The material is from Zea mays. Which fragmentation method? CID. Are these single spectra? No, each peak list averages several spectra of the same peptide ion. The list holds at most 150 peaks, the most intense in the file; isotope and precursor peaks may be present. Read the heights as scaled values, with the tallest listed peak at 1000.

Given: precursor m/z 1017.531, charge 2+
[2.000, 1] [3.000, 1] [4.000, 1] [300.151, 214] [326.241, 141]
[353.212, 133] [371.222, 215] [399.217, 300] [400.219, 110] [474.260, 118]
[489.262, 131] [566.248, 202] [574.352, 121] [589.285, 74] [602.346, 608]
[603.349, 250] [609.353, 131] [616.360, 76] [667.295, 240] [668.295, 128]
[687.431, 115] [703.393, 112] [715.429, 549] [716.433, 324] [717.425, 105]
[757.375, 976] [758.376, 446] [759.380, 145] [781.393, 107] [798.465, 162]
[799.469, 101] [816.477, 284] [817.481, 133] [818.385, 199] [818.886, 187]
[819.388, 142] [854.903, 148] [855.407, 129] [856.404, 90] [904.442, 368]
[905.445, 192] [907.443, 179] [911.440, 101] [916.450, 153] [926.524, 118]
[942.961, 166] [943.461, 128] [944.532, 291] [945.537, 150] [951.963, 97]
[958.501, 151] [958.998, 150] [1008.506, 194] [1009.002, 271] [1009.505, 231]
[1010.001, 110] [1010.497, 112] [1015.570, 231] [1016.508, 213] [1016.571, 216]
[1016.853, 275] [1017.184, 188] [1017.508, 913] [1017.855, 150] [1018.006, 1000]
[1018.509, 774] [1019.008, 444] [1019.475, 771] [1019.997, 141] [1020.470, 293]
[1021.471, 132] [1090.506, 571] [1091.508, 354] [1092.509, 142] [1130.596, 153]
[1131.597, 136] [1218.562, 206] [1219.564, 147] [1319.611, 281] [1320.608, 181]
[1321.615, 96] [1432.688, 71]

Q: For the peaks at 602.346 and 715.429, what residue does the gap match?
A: The spacing of 113.083 matches leucine or isoleucine (L/I), whose residue mass is 113.084.

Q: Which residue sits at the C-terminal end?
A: The residue is arginine (R).

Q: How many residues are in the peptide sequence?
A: Length: 18 residues.

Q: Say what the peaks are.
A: y4 = 474.260, y5 = 589.285, y7 = 757.375, y8 = 904.442, y9 = 1019.475, y10 = 1090.506, y11 = 1218.562, y12 = 1319.611, y13 = 1432.688, y15²⁺ = 854.903, y16²⁺ = 911.440, b3 = 326.241, b5 = 602.346, b6 = 715.429, b7 = 816.477, b8 = 944.532, b9 = 1015.570, b10 = 1130.596, b7-H2O = 798.465, b8-H2O = 926.524, a5 = 574.352, a6 = 687.431, precursor-H2O²⁺ = 1008.506, precursor-NH3²⁺ = 1009.002, precursor²⁺ = 1017.508, internal EAV = 300.151, b5+i = 603.349, b6+i = 716.433, b6+2i = 717.425, y7+i = 758.376, y7+2i = 759.380, b7-H2O+i = 799.469, b7+i = 817.481, y15²⁺+i = 855.407, y8+i = 905.445, b8+i = 945.537, precursor-NH3²⁺+i = 1009.505, precursor-NH3²⁺+2i = 1010.001, precursor-NH3²⁺+3i = 1010.497, b9+i = 1016.571, precursor²⁺+i = 1018.006, precursor²⁺+2i = 1018.509, precursor²⁺+3i = 1019.008, y9+i = 1020.470, y9+2i = 1021.471, y10+i = 1091.508, y10+2i = 1092.509, b10+i = 1131.597, y11+i = 1219.564, y12+i = 1320.608, y12+2i = 1321.615

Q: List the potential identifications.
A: VLIFEITQADFPADEAVR (firm)

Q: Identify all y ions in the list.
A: y4, y5, y7, y8, y9, y10, y11, y12, y13, y15 and y16.

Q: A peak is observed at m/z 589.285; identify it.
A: m/z 589.285 is identified as y5, representing the last 5 residues (DEAVR), charge 1+.

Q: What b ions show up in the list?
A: b3, b5, b6, b7, b8, b9 and b10.